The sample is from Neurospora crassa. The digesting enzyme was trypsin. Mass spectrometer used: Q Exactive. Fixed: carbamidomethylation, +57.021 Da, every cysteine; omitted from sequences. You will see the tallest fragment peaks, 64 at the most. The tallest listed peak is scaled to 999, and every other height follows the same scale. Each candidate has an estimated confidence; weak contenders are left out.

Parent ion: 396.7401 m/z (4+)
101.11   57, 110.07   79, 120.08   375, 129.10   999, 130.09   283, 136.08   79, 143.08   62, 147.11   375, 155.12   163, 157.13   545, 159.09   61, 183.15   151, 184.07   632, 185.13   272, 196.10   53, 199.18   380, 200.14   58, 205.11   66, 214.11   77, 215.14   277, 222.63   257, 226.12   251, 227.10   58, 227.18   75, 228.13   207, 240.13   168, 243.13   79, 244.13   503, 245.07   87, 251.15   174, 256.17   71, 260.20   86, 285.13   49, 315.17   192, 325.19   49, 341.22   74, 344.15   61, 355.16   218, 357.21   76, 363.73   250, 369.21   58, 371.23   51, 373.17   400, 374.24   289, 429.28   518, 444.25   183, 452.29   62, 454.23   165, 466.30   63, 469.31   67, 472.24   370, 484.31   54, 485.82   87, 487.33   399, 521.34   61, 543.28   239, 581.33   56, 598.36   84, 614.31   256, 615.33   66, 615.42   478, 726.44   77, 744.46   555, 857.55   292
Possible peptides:
1) KDEVAALLEKLNLK, probability 99%
Molecular formula: C71H126N18O22
Mass error: +1.2 ppm
Matched intensity: 76%
Backbone bonds with an ion: 12 of 13
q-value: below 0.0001
From protein: Elongation factor 2 (cot-3, Q96X45)
Neutral mass: 1582.931 Da
Order not fixed by the main ion series: K1-D2
Peak assignments: 147.11: y1 | 260.20: y2 | 374.24: y3 | 487.33: y4 | 615.42: y5 | 744.46: y6 | 857.55: y7 | 429.28: y7++ | 485.82: y8++ | 521.34: y9++ | 244.13: b2 | 373.17: b3 | 472.24: b4 | 543.28: b5 | 614.31: b6 | 129.10: y1-H2O | 130.09: y1-NH3 | 357.21: y3-NH3 | 469.31: y4-H2O | 363.73: y6-H2O++ | 226.12: b2-H2O | 227.10: b2-NH3 | 355.16: b3-H2O | 454.23: b4-H2O | 101.11: a1 | 444.25: a4 | 143.08: AA internal | 157.13: AL-CO internal | 185.13: AL internal | 199.18: LL-CO internal | 200.14: LN-CO internal | 215.14: LE-CO internal | 227.18: LL internal | 228.13: LN internal | 243.13: LE internal | 245.07: DE internal | 256.17: AAL internal | 341.22: LNL internal | 344.15: DEV internal | 371.23: LEK internal